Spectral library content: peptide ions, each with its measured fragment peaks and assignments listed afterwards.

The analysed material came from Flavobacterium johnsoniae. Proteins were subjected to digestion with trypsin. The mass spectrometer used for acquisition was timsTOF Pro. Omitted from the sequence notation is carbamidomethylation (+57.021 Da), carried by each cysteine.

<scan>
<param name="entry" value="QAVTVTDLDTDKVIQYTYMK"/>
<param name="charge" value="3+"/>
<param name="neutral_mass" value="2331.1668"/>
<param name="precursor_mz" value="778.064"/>
<MZ>254.147 281.156 288.064 292.128 299.166 299.175 355.191 365.180 368.225 383.193 439.253 464.252 484.271 505.273 542.261 583.306 583.344 605.290 612.307 643.609 645.337 672.665 684.859 692.339 705.329 706.776 711.360 747.300 753.364 753.421 753.869 766.398 780.446 789.354 809.911 837.932 866.932 867.418 871.424 898.395 946.464 983.514 989.527 1000.501 1008.496 1009.985 1015.498 1020.525 1028.162 1045.544 1058.044 1115.837 1159.535 1390.715 1833.894 1836.888 1862.897 1862.911 1932.968 2034.002 2133.085 2204.125 2314.169 2333.173</MZ>
<ab>4 3 3 3 4 3 4 6 2 5 3 6 3 3 10 6 3 3 4 4 3 4 9 3 3 3 4 2 3 4 11 3 3 2 3 3 7 3 3 2 3 3 2 3 3 2 3 3 4 3 2 3 2 7 35 7 7 7 47 53 43 13 100 12</ab>
<assignment>"" "b3-H2O" "" "internal-QY" "" "b3" "" "" "" "b4-NH3" "" "" "" "" "y4" "b6-NH3" "" "" "" "" "" "" "b13-H2O 2+" "" "y5" "" "" "" "" "" "" "" "" "" "" "" "y14 2+" "" "" "" "y7" "" "" "" "y17-H2O 2+" "" "" "" "" "y8" "y18-H2O 2+" "" "b11" "" "y15" "" "" "" "y16" "y17" "y18" "y19" "" ""</assignment>
</scan>
P(correct): 99%

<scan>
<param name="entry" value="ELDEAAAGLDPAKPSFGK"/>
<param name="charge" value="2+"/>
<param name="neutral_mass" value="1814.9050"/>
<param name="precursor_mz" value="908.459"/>
<MZ>245.076 316.116 358.158 385.224 411.220 424.165 428.209 429.193 458.187 472.207 487.199 513.217 523.206 525.258 535.290 558.243 558.810 560.237 571.265 582.324 586.251 587.294 611.265 612.260 628.307 629.280 641.277 649.342 654.363 655.302 663.388 665.362 672.316 686.299 700.329 701.325 724.397 725.305 739.322 741.325 758.331 831.457 831.475 832.495 834.492 871.433 910.501 910.797 912.121 913.093 946.499 948.529 967.431 985.437 986.431 989.457 1028.482 1059.589 1154.542 1188.625 1311.711 1330.728 1797.903 1815.908</MZ>
<ab>3 4 1 2 2 3 3 5 1 3 3 1 3 2 12 4 3 1 2 4 2 2 3 3 2 11 2 1 2 3 13 4 2 2 2 4 2 2 2 2 2 5 9 2 3 2 3 2 1 2 6 3 3 1 2 3 2 4 2 3 2 1 15 100</ab>
<assignment>"" "internal-DEA" "b3" "" "" "" "" "" "" "" "b4" "" "" "" "y5" "b5" "y11 2+" "" "" "" "" "" "b6-H2O" "" "" "b6" "" "" "" "" "y6" "y14 2+" "" "" "" "" "" "" "b8-H2O" "" "" "" "y8" "" "" "" "" "" "" "" "y9" "" "b10-H2O" "b10" "" "" "" "y10" "" "" "y14-H2O" "" "" "parent"</assignment>
</scan>
P(correct): 99%